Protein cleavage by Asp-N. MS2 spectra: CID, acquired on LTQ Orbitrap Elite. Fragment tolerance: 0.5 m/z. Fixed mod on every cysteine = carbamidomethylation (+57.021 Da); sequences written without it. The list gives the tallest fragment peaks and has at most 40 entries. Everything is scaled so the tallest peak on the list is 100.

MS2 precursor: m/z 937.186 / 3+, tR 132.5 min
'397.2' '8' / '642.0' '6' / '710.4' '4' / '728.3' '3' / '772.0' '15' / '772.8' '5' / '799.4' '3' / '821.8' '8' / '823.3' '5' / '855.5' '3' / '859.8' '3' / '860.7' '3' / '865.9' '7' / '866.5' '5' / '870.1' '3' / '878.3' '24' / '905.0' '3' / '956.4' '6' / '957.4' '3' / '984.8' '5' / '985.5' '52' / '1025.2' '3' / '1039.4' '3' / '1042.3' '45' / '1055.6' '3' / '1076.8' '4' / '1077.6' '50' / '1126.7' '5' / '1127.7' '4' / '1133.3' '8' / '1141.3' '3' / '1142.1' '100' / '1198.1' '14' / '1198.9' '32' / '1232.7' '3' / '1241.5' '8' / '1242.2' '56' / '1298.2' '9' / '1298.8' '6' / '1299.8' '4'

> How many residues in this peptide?
Its length is 25 residues.

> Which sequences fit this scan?
- DVLSIEALVDLVFLRGLTMQNAVHR, probability 99%

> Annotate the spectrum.
985.5 [y(17)++], 1077.6 [y(19)++], 878.3 [y(15)++], 772.0 [y(13)++], 1198.1 [y(21)++], 1298.2 [y(23)++], 1241.5 [y(22)++ or b(23)-NH3++], 821.8 [y(14)++], 397.2 [b(4)-H2O+], 642.0 [y(11)++], 956.4 [y(8)+], 1126.7 [y(10)+], 1127.7 [y(10)+ M+1], 710.4 [b(7)-H2O+], 1055.6 [b(10)+], 1232.7 [y(22)-H2O++], 957.4 [y(8)+ M+1], 728.3 [b(7)+], 855.5 [y(7)+]

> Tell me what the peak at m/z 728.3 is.
m/z 728.3, ion b(7)+, the first 7 residues (DVLSIEA), charge 1+.

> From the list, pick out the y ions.
y7, y8, y10, y11, y13, y14, y15, y17, y19, y21 and y23.

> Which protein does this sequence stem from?
Fatty acid synthase subunit beta (fas1, Q9UUG0), residues 1840 to 1864.

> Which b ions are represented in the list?
b7 and b10.